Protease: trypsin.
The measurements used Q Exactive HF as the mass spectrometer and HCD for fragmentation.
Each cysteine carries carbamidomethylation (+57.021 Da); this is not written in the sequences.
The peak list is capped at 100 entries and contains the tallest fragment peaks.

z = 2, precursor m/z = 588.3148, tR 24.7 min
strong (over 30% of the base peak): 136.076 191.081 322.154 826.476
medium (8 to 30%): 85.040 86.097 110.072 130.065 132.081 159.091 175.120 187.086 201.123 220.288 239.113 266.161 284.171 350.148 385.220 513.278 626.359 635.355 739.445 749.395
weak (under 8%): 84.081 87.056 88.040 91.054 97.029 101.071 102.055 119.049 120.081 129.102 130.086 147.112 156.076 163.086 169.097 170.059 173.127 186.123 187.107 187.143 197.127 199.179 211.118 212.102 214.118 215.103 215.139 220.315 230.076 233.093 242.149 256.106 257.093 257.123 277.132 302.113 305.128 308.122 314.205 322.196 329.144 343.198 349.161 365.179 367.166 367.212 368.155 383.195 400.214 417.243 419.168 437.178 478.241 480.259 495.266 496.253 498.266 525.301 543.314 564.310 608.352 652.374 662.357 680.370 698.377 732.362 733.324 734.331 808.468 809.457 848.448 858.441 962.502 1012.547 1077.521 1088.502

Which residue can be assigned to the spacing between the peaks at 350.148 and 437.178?
The residue matching the gap of 87.030 is serine (S), residue mass 87.032.

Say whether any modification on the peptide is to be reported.
No reportable modification.

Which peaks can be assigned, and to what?
y1 +K = 147.112, y2 +H = 284.171, y3 +T = 385.220, y4 +Q = 513.278, y5 +I = 626.359, y6 +L = 739.445, y7 +S = 826.476, y8 +W = 1012.547, b2 +YW = 350.148, b3 +S = 437.178, y1-H2O = 129.102, y1-NH3 = 130.086, y2-H2O = 266.161, y3-H2O = 367.212, y4-H2O = 495.266, y4-NH3 = 496.253, y5-H2O = 608.352, y7-H2O = 808.468, y7-NH3 = 809.457, y8-NH3^2+ = 498.266, b3-H2O = 419.168, a2 = 322.154, int(SL-CO) = 173.127, int(SL) = 201.123, int(TH-CO) = 211.118, int(TH) = 239.113, int(IQ) = 242.149, int(SLI) = 314.205, int(IQT) = 343.198, Imm-K-NH3 = 84.081, Imm-L/I = 86.097, Imm-Q = 101.071, Imm-H = 110.072, Imm-Y = 136.076, Imm-W = 159.091

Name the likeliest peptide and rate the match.
YWSLIQTHK, 99%

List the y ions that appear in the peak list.
y1, y2, y3, y4, y5, y6, y7 and y8.